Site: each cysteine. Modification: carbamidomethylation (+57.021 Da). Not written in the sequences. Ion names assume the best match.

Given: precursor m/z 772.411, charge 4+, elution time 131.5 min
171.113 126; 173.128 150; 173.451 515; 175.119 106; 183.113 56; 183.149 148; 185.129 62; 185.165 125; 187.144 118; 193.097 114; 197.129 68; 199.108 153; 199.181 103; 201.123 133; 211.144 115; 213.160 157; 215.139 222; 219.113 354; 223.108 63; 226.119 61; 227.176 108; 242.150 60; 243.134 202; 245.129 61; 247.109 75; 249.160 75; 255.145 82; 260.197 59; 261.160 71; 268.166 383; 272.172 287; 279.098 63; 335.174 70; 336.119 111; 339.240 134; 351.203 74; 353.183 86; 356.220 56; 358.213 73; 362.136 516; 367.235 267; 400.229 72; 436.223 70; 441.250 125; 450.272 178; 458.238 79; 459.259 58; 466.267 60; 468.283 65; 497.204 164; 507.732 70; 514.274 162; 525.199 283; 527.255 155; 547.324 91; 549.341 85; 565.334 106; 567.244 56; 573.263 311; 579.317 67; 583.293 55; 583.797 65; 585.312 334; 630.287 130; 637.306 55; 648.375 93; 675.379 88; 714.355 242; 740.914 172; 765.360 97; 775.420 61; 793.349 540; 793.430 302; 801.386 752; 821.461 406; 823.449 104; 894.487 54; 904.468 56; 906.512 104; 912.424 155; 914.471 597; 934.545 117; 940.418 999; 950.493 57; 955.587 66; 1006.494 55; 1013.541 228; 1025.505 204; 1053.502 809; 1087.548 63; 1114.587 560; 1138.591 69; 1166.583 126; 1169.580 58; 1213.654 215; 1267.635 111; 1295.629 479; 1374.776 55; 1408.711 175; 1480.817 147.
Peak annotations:
m/z 175.119: y1
m/z 272.172: y2
m/z 400.229: y3
m/z 514.274: y4
m/z 585.312: y5
m/z 714.355: y6
m/z 801.386: y7
m/z 914.471: y8
m/z 1013.541: y9
m/z 1114.587: y10
m/z 1213.654: y11
m/z 1480.817: y14
m/z 740.914: y14 2+
m/z 458.238: b4
m/z 573.263: b5
m/z 630.287: b6
m/z 793.349: b7
m/z 940.418: b8
m/z 1053.502: b9
m/z 527.255: b9 2+
m/z 1166.583: b10
m/z 583.797: b10 2+
m/z 1295.629: b11
m/z 1408.711: b12
m/z 255.145: y2-NH3
m/z 765.360: a7
m/z 912.424: a8
m/z 1025.505: a9
m/z 1138.591: a10
m/z 1267.635: a11
m/z 171.113: int(GL)
m/z 173.128: int(VT-CO)
m/z 183.113: int(VT-H2O)
m/z 183.149: int(LP-CO)
m/z 185.165: int(LV-CO)
m/z 199.108: int(PT)
m/z 199.181: int(LL-CO)
m/z 201.123: int(VT)
m/z 211.144: int(LP)
m/z 213.160: int(LV)
m/z 215.139: int(LE-CO)
m/z 226.119: int(QP)
m/z 227.176: int(LL)
m/z 243.134: int(LE)
m/z 261.160: int(FL)
m/z 268.166: int(PGL)
m/z 336.119: int(DGY)
m/z 353.183: int(PTPG)
m/z 356.220: int(LLE)
m/z 367.235: int(PGLV)
m/z 466.267: int(PTPGL)
m/z 468.283: int(PGLVT)
m/z 565.334: int(PTPGLV)
Top hit: RATEDGYFLLELPTPGLVTVLSEANQPR [99%]
PTMs: none
Calculated mass: 3085.6084 Da
Share of listed intensity explained: 67%
Bond coverage: 21 of 27
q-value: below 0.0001
Source protein: Electron transfer flavoprotein domain protein (etfB, D5RDU8)
Residues: 160-187
Organism: Fusobacterium nucleatum
Measured neutral mass: 3085.615 Da

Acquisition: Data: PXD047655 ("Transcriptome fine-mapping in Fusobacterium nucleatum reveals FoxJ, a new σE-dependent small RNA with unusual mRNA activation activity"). Sample from Fusobacterium nucleatum subsp. nucleatum ATCC 23726. Sample conditions: strain: ATCC 23726; material: cells; genome: NZ_CP028109.1. Cleavage enzyme: trypsin. Acquired on Orbitrap Fusion with HCD.